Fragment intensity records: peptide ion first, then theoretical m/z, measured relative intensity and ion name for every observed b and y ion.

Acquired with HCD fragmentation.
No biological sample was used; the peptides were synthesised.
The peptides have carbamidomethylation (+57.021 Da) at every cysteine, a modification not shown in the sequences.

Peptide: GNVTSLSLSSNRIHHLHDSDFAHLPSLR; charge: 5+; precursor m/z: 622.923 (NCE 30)
1394.681  3 "y12"
1257.622  4 "y11"
1142.595  4 "y10"
1060.527  18 "b11"
947.490  5 "y25+++"
946.484  1 "b10"
940.536  4 "y8"
913.807  10 "y24+++"
891.445  1 "y15++"
884.797  12 "y23+++"
847.102  42 "y22+++"
822.916  8 "y14++"
818.091  19 "y21+++"
793.468  3 "y7"
780.397  26 "y20+++"
754.386  10 "y13++"
751.386  9 "y19+++"
722.431  11 "y6"
697.844  22 "y12++"
629.315  5 "y11++"
594.633  1 "y15+++"
585.372  26 "y5"
572.304  3 "b6"
571.801  5 "y10++"
548.946  8 "y14+++"
472.288  100 "y4"
470.772  10 "y8++"
397.238  4 "y7++"
375.235  1 "y3"
372.188  4 "b4"
361.719  12 "y6++"
271.140  13 "b3"
236.648  4 "y4++"
175.119  5 "y1"
172.072  66 "b2"

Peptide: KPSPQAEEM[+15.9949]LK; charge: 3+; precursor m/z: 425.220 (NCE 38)
738.378  1 "b7"
736.355  13 "y6"
665.317  16 "y5"
609.336  7 "b6"
538.298  23 "b5"
536.275  22 "y4"
481.237  3 "y8++"
410.240  11 "b4"
407.232  16 "y3"
313.187  39 "b3"
269.653  2 "b5++"
260.197  25 "y2"
226.155  100 "b2"
205.624  8 "b4++"
157.097  23 "b3++"
147.113  23 "y1"

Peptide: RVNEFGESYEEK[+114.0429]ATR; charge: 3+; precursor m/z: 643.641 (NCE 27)
1340.575  10 "b11"
1283.586  6 "y10"
1211.533  17 "b10"
1097.522  28 "y8"
1082.490  34 "b9"
1010.490  34 "y7"
919.427  83 "b8"
877.903  2 "b14++"
847.427  100 "y6"
832.395  86 "b7"
827.379  3 "b13++"
791.860  5 "b12++"
718.384  81 "y5"
715.831  3 "y11++"
703.352  45 "b6"
646.331  41 "b5"
642.297  6 "y10++"
613.786  3 "y9++"
606.270  10 "b10++"
589.342  49 "y4"
549.265  23 "y8++"
541.749  2 "b9++"
505.749  25 "y7++"
499.262  39 "b4"
460.217  12 "b8++"
424.217  8 "y6++"
416.701  8 "b7++"
370.220  5 "b3"
359.696  7 "y5++"
352.180  5 "b6++"
347.204  42 "y3"
323.669  3 "b5++"
295.174  7 "y4++"
276.167  25 "y2"
256.177  3 "b2"
175.119  15 "y1"

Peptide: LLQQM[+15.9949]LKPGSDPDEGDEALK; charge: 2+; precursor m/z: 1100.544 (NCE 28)
1329.580  89 "y13"
1227.640  56 "b11"
987.460  11 "y18++"
973.447  100 "y9"
970.949  11 "b18++"
871.507  22 "b7"
761.368  22 "y7"
743.412  22 "b6"
630.328  22 "b5"
460.277  22 "y4"

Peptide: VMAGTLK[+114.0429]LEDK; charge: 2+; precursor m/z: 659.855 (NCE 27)
1219.635  9 "y10"
1088.595  100 "y9"
1017.557  43 "y8"
960.536  13 "y7"
859.488  15 "y6"
746.404  20 "y5"
610.321  27 "y10++"
544.801  33 "y9++"
509.282  5 "y8++"
504.266  14 "y4"
391.182  4 "y3"
302.153  11 "b3"
262.140  8 "y2"
231.116  40 "b2"
147.113  15 "y1"

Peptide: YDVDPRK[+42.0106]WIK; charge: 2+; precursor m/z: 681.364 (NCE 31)
1215.616  9 "b9"
1198.658  2 "y9"
1102.532  12 "b8"
1083.631  3 "y8"
984.562  4 "y7"
916.452  3 "b7"
869.536  58 "y6"
746.347  1 "b6"
616.382  2 "y4"
608.311  2 "b9++"
599.833  7 "y9++"
551.769  4 "b8++"
542.319  20 "y8++"
493.193  13 "b4"
492.785  2 "y7++"
458.730  2 "b7++"
446.276  2 "y3"
435.271  100 "y6++"
378.166  5 "b3"
279.098  27 "b2"
260.197  7 "y2"
147.113  14 "y1"

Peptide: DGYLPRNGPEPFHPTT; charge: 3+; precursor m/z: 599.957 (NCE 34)
873.421  3 "b8"
828.389  1 "y7"
813.407  2 "y14++"
731.875  21 "y13++"
702.357  1 "b6"
699.346  16 "y6"
675.333  73 "y12++"
626.807  2 "y11++"
602.293  2 "y5"
463.224  2 "y8++"
455.225  11 "y4"
449.203  2 "b4"
437.214  11 "b8++"
350.177  5 "y6++"
336.119  77 "b3"
318.166  100 "y3"
221.113  16 "y2"
173.056  15 "b2"
120.066  14 "y1"

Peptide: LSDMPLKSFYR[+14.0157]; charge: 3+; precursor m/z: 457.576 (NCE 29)
1055.571  2 "y8"
924.530  43 "y7"
827.477  16 "y6"
714.393  31 "y5"
629.318  100 "y10++"
586.298  52 "y4"
585.802  21 "y9++"
544.244  2 "b5"
528.289  48 "y8++"
499.266  8 "y3"
462.769  85 "y7++"
414.242  4 "y6++"
357.700  5 "y5++"
352.198  3 "y2"
316.150  5 "b3"
201.123  7 "b2"
189.135  5 "y1"

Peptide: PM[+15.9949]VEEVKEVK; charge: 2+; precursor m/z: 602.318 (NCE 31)
1106.576  13 "y9"
1057.523  20 "b9"
959.541  100 "y8"
958.455  23 "b8"
860.472  52 "y7"
829.412  5 "b7"
731.430  20 "y6"
701.317  23 "b6"
553.792  26 "y9++"
529.265  14 "b9++"
503.319  17 "y4"
480.274  3 "y8++"
479.731  22 "b8++"
473.206  18 "b4"
375.224  12 "y3"
344.164  27 "b3"
246.181  51 "y2"
245.095  94 "b2"
147.113  44 "y1"

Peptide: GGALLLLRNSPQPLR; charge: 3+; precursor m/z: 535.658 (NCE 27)
995.600  3 "b10"
811.442  4 "y7"
745.962  4 "y13++"
710.443  22 "y12++"
653.901  100 "y11++"
610.367  14 "y5"
597.359  82 "y10++"
540.817  38 "y9++"
525.340  4 "b6"
513.314  1 "y4"
498.303  2 "b10++"
484.275  9 "y8++"
412.255  10 "b5"
385.256  9 "y3"
305.687  6 "y5++"
299.171  15 "b4"
186.087  12 "b3"
175.119  2 "y1"
115.050  1 "b2"

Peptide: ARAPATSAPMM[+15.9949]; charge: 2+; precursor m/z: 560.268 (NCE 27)
954.483  25 "b10"
726.389  100 "b8"
655.352  9 "b7"
568.320  4 "b6"
467.272  3 "b5"
465.184  7 "y4"
412.225  5 "b9++"
394.146  87 "y3"
363.698  3 "b8++"
299.183  2 "b3"
297.094  7 "y2"
166.053  31 "y1"

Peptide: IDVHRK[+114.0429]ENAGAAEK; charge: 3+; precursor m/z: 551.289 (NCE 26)
769.887  41 "y13++"
753.376  40 "b13++"
712.374  28 "y12++"
688.855  16 "b12++"
662.839  32 "y11++"
660.331  11 "y7"
653.337  9 "b11++"
594.310  17 "y10++"
589.307  8 "b9++"
553.789  7 "b8++"
546.288  13 "y6"
496.767  13 "b7++"
475.251  100 "y5"
465.246  5 "b4"
432.246  2 "b6++"
328.187  1 "b3"
276.155  2 "y2"
229.118  11 "b2"
147.113  15 "y1"

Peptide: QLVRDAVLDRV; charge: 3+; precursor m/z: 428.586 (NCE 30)
787.431  3 "y7"
782.452  2 "b7"
683.383  5 "b6"
672.404  7 "y6"
612.346  1 "b5"
601.367  18 "y5"
578.346  19 "y10++"
521.804  50 "y9++"
502.298  100 "y4"
472.270  28 "y8++"
389.214  33 "y3"
301.187  2 "y5++"
274.187  24 "y2"
251.653  6 "y4++"
249.163  3 "b4++"
242.150  3 "b2"
118.086  4 "y1"

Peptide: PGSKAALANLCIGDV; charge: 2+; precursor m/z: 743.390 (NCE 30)
1388.720  3 "y14"
1368.694  5 "b14"
1331.699  2 "y13"
1253.667  9 "b13"
1196.646  18 "b12"
1083.562  84 "b11"
1045.535  2 "y10"
974.498  7 "y9"
923.531  100 "b10"
861.413  7 "y8"
810.447  62 "b9"
790.376  3 "y7"
696.404  74 "b8"
684.851  79 "b14++"
676.333  18 "y6"
627.337  7 "b13++"
625.367  93 "b7"
598.826  13 "b12++"
563.249  47 "y5"
542.284  67 "b11++"
512.283  56 "b6"
462.269  61 "b10++"
441.246  27 "b5"
405.727  40 "b9++"
403.219  55 "y4"
370.208  46 "b4"
348.706  2 "b8++"
290.135  23 "y3"
242.114  12 "b3"
233.113  54 "y2"
155.081  8 "b2"
118.086  26 "y1"